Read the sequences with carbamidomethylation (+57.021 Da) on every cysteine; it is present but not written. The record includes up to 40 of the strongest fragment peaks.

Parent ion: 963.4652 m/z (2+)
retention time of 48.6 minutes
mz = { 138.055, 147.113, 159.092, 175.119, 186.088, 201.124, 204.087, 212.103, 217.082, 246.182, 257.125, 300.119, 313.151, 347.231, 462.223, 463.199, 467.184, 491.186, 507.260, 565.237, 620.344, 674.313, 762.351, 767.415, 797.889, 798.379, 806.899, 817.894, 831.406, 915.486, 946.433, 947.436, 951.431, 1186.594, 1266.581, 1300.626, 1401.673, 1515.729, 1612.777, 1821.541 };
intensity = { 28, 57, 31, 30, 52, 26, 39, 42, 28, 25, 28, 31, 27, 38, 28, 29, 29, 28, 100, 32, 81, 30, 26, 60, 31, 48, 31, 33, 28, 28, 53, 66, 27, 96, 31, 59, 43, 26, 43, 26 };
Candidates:
1) ANAGPNTNGSQFFLCTVK	99%
Modified residues: only the fixed ones | Intensity explained: 57% | Backbone bonds with an ion: 13 of 17 | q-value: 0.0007 | Precursor neutral mass: 1924.916 Da | Termini: one end was not made by the enzyme | Order not shown by the fragments: A1-N2, G9-F12
Assignments:
507.26	y4
1186.59	y10
620.34	y5
767.42	y6
1300.63	y11
147.11	y1
186.09	b2
798.38	y14-NH3(2+)
1401.67	y12
1612.78	y14
212.10	internal PN
347.23	y3
806.90	y14(2+)
797.89	y14-H2O(2+)
257.13	b3
313.15	internal PNT
1515.73	y13
201.12	internal TV
246.18	y2

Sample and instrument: Proteins were proteolysed with trypsin. Frag. method: HCD.